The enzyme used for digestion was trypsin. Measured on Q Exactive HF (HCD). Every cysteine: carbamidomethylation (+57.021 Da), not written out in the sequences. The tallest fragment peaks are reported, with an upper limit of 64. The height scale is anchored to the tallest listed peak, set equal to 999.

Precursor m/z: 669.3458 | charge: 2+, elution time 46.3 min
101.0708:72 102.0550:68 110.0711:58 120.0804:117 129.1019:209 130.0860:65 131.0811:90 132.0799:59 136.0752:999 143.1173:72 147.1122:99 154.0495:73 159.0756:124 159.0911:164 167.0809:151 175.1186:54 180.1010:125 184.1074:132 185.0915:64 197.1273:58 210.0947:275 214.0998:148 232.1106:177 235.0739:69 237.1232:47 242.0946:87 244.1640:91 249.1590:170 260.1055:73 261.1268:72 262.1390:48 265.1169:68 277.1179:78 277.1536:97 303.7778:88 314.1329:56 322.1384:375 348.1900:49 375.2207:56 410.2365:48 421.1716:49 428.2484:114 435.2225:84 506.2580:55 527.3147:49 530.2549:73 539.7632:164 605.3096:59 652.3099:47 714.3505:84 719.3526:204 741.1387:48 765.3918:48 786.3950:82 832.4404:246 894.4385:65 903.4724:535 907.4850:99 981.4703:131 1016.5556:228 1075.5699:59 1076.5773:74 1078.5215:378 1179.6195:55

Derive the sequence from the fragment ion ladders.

The precursor, m/z 669.3458 with charge state 2+, has neutral mass 1336.677 Da.

y ladder, read from the C-terminal end, beginning with water plus a proton (19.018):
y1 147.1122: +128.0944 = K
y2 262.1390: +115.0268 = D
y3 375.2207: +113.0817 = L/I
y5 605.3096: +230.0889 = a gap consistent with E + T, or M + V
y6 719.3526: +114.0430 = N
y7 832.4404: +113.0878 = L/I
y8 903.4724: +71.0320 = A
y9 1016.5556: +113.0832 = L/I
y10 1179.6195: +163.0639 = Y
Gap between the last y ion and the whole peptide (MH+): 158.06 = a gap consistent with A + S, or G + T

Beginning at a proton (1.007), read the b ions from the N-terminus:
b2 159.0756: +158.0683 = a gap consistent with A + S, or G + T
b3 322.1384: +163.0628 = Y
b4 435.2225: +113.0841 = L/I
b5 506.2580: +71.0355 = A

The steps fix (158.0683 Da)YLALN(230.0889 Da)LDK, where a mass stands for residues that they leave open. Each L may be isoleucine.

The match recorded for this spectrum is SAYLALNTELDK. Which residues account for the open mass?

- SA: calculated 158.069, observed 158.0683
- TE: calculated 230.090, observed 230.0889
Whole peptide: calculated 1336.687 Da, measured 1336.677.

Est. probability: 99%
Marked peaks: {"147.1122": "y1", "262.1390": "y2", "375.2207": "y3", "605.3096": "y5", "719.3526": "y6", "832.4404": "y7", "903.4724": "y8", "1016.5556": "y9", "1179.6195": "y10", "159.0756": "b2", "322.1384": "b3", "435.2225": "b4", "506.2580": "b5", "129.1019": "y1-H2O", "130.0860": "y1-NH3", "131.0811": "a2", "249.1590": "internal YL-CO", "277.1536": "internal YL", "348.1900": "internal AYL", "102.0550": "imm E", "136.0752": "imm Y"}